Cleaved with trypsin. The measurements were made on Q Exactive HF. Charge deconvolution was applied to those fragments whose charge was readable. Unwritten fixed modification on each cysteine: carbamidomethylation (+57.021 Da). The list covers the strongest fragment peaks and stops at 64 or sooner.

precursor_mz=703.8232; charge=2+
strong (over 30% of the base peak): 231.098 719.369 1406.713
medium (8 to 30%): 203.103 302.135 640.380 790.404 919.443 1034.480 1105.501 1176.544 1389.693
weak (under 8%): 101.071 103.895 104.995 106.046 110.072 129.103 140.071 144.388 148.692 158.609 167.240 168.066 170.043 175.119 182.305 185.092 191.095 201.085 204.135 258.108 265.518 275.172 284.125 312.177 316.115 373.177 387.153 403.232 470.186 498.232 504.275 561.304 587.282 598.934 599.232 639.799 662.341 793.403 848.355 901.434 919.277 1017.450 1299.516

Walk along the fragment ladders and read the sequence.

Charge 2+ and m/z 703.8232 put the neutral mass of the precursor at 1405.632 Da.

Beginning at water plus a proton (19.018), read the y ions from the C-terminus:
y2 204.135: +185.117 = possibly G + K (order not shown)
y3 275.172: +71.037 = A
y4 403.232: +128.060 = Q
y5 504.275: +101.043 = T
y6 561.304: +57.029 = G
y7 662.341: +101.037 = T
y8 719.369: +57.028 = G
y9 790.404: +71.035 = A
y10 919.443: +129.039 = E
y11 1034.480: +115.037 = D
y12 1105.501: +71.021 = A
y13 1176.544: +71.043 = A
Whole peptide (MH+) minus the last y ion: 230.10 = possibly E + T, or M + V (order not shown)

b series, read from the N-terminus, starting from a proton (1.007):
b2 231.098: +230.091 = possibly E + T, or M + V (order not shown)
b3 302.135: +71.037 = A
b4 373.177: +71.042 = A

Sequence with mass gaps: (230.091 Da)AADEAGTGTQA(185.117 Da).

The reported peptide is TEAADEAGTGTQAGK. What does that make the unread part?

TE weighs 230.090, for the gap of 230.091.
GK weighs 185.116, for the gap of 185.117.
Calculated mass 1405.632 Da; observed 1405.632 Da.

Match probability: 99%
Interpreted peaks:
| m/z | ion |
|---|---|
| 101.071 | imm Q |
| 129.103 | y1-18 |
| 201.085 | int. EA |
| 203.103 | a2 |
| 204.135 | y2 |
| 231.098 | b2 |
| 258.108 | int. AAD |
| 275.172 | y3 |
| 284.125 | b3-18 |
| 302.135 | b3 |
| 316.115 | int. ADE |
| 373.177 | b4 |
| 387.153 | int. EAAD |
| 403.232 | y4 |
| 470.186 | b5-18 |
| 504.275 | y5 |
| 561.304 | y6 |
| 599.232 | b6-18 |
| 662.341 | y7 |
| 719.369 | y8 |
| 790.404 | y9 |
| 901.434 | y10-18 |
| 919.443 | y10 |
| 1017.450 | y11-17 |
| 1034.480 | y11 |
| 1105.501 | y12 |
| 1176.544 | y13 |